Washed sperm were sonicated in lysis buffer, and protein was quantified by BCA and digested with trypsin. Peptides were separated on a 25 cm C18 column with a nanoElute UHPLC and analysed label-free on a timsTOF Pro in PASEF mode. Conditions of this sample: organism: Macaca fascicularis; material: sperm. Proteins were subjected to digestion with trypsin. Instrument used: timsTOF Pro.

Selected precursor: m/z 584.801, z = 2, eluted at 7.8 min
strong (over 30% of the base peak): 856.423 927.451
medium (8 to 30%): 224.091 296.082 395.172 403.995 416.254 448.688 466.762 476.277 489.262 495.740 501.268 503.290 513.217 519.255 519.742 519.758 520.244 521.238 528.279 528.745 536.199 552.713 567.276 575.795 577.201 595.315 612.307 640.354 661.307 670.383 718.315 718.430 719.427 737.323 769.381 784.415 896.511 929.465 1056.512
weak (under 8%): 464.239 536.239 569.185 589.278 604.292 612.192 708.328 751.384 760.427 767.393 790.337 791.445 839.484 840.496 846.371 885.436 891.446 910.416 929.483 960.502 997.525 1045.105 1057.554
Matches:
- IQASEHSLQR	99%
Chemical formula: C48H81N17O17
Backbone bonds with an ion: 6 of 9
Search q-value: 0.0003
Neutral mass: 1167.587 Da
Specificity: one end was not made by the enzyme
Ion assignments: y3 at 416.25, y8(2+) at 464.24, y4 at 503.29, y9-H2O(2+) at 519.26, y9-NH3(2+) at 519.76, prec-H2O(2+) at 575.80, y5 at 640.35, y6-H2O at 751.38, y6 at 769.38, y7 at 856.42, y8-NH3 at 910.42, y8 at 927.45